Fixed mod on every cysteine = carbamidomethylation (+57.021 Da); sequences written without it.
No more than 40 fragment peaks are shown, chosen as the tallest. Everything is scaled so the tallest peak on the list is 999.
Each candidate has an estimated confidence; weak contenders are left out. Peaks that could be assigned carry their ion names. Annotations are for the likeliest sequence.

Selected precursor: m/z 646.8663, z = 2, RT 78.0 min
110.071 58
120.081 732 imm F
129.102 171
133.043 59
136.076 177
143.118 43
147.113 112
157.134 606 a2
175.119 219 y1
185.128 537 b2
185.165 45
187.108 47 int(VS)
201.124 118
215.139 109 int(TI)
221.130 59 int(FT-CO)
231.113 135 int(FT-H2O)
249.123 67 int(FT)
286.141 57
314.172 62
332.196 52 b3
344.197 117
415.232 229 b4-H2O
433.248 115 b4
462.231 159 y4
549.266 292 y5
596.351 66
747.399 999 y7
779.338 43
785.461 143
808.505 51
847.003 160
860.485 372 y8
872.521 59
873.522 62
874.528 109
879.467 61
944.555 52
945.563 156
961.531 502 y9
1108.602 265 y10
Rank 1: ALFTIVVSGTER (prob. 99%)
PTMs: none; Chemical formula: C58H97N15O18; Share of listed intensity explained: 74%; Cleavages seen: 7 of 11; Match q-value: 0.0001; Protein: ACT domain-containing protein (LOC101265999, A0A3Q7J6Z4); Position in protein: 118-129; Precursor neutral mass: 1291.718 Da; Order not fixed by the main ion series: A1-L2, G9-E11

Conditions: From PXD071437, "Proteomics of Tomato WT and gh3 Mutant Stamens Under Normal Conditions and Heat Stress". Sample organism: Solanum lycopersicum. Proteins were cut into peptides with trypsin. The peptides were measured on Q Exactive.